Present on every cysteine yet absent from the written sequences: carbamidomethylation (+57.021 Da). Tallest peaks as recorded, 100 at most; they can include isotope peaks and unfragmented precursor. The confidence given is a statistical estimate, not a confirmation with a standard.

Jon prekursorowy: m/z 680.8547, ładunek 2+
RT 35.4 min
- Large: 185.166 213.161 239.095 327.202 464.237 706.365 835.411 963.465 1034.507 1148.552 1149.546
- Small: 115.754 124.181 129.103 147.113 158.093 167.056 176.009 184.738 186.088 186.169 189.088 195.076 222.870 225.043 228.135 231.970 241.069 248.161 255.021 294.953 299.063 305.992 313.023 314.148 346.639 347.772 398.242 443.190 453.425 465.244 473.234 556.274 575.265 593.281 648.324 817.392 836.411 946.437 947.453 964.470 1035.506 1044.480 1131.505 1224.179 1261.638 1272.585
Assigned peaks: y1 +K 147.11, y2 +T 248.16, y4 +SE 464.24, y5 +Q[Deamidated] 593.28, y6 +L 706.37, y7 +E 835.41, y8 +Q 963.47, y9 +A 1034.51, y10 +N 1148.55, y11 +L 1261.64, b2 +VL 213.16, b3 +N 327.20, b4 +A 398.24, y1-H2O 129.10, y5-H2O 575.27, y7-H2O 817.39, y8-NH3 946.44, y8-H2O 2+ 473.23, a2 185.17, internal-NA-CO 158.09, internal-NA 186.09, internal-LN 228.14, internal-NAQ 314.15, internal-NAQE 443.19, a2 iso1 186.17, y4 iso1 465.24, y7 iso1 836.41, y8 iso1 964.47, y9 iso1 1035.51, y10 iso1 1149.55
Proposed peptide: VLNAQELQ[Deamidated]SETK - firm
PTMs: deamidation on Q8
Chemical formula: C57H97N15O23
Observed mass: 1359.695 Da
Residues the ladder does not order: S9-E10

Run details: The sample analysed here came from Homo sapiens. The digesting enzyme was trypsin. Spectra were acquired by HCD fragmentation.